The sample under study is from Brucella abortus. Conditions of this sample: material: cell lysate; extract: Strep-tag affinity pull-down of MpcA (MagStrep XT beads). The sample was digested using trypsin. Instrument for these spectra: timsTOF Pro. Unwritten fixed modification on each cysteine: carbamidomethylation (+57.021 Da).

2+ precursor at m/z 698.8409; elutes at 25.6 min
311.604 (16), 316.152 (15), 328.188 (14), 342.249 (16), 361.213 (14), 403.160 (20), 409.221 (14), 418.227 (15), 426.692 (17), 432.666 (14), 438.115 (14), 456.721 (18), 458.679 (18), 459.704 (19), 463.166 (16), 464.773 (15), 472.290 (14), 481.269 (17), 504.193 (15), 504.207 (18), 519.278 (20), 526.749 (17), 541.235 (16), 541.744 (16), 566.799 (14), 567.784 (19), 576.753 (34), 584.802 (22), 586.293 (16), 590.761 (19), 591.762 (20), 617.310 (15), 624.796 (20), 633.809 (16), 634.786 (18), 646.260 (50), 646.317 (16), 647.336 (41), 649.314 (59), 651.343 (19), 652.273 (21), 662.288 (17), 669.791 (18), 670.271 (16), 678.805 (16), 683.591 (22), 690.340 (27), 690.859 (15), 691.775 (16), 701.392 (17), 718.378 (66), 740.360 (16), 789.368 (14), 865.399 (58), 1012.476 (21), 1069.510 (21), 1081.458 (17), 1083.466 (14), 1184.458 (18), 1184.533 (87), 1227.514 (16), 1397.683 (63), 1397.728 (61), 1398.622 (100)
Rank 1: VIDGFM(ox)AQTGDVK (confidence 0.99)
Elemental formula: C60H97N15O21S; Monoisotopic mass: 1395.6704 Da; Matched intensity: 31%; Backbone bonds with an ion: 10 of 12; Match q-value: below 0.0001
Marked peaks:
y3+ +DVK 361.213
y4+ +G 418.227
y5+ +T 519.278
y6+ +Q 647.336
y7+ +A 718.378
y8+ +M(ox) 865.399
y9+ +F 1012.476
y10+ +G 1069.510
y11+ +D 1184.533
y12++ +I 649.314
b3+ +VID 328.188
y10-NH3++ 526.749
y12-CH4SO++ 617.310
parent-NH3++ 690.340